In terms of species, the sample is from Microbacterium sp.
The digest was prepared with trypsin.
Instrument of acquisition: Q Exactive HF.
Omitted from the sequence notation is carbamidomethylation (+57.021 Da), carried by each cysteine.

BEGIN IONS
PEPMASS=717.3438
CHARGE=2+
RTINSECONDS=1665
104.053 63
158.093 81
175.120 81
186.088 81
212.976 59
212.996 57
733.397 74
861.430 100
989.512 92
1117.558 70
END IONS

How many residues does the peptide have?
It contains 12 residues.

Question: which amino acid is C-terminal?
R, that is, arginine.

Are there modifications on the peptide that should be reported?
No.

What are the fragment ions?
* 104.053 = imm. M
* 158.093 = a2
* 175.120 = y1
* 186.088 = b2
* 733.397 = y6
* 861.430 = y7
* 989.512 = y8
* 1117.558 = y9

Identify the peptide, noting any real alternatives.
NAMQQQSQTLER
Certainty: 99%

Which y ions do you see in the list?
y1, y6, y7, y8 and y9.